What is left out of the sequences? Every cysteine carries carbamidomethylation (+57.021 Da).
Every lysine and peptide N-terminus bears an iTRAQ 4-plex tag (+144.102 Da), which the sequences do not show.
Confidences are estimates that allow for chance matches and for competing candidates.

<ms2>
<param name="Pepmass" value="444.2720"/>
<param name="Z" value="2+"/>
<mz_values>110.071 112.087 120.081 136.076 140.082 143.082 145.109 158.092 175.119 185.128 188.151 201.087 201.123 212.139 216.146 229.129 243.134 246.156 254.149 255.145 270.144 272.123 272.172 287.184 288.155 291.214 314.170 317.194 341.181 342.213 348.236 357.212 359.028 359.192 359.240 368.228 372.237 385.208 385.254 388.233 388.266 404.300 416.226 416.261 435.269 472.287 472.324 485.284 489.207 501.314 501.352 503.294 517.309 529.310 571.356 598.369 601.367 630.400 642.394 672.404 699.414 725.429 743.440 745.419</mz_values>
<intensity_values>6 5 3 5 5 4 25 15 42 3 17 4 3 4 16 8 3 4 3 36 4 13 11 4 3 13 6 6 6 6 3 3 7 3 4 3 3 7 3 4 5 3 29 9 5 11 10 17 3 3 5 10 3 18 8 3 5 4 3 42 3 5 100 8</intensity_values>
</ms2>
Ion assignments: imm(R-17) at 112.087, whole tag at 145.109, y1-17 at 158.092, y1 at 175.119, a1 at 188.151, b1 at 216.146, y2-17 at 229.129, y2 at 246.156, b2 at 287.184, internal AEI at 314.170, y3-17 at 342.213, y3 at 359.240, a3 at 388.233, b3 at 416.226, p-18^2 at 435.269, y4 at 472.324, a4 at 501.314, b4 at 529.310, y5 at 601.367, b5 at 642.394, y6 at 672.404
Peptide call: AAEILAR (confidence 60%); alternatively AAELLAR (confidence 25%)
I/L variants: identical fragment masses.
Measured neutral mass: 886.529 Da

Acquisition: Source species: Mus musculus. The sample: material: sperm; itraq mix: Cmtm4 knockout and wild type. The peptides result from digestion with trypsin. MS/MS acquired on Q Exactive.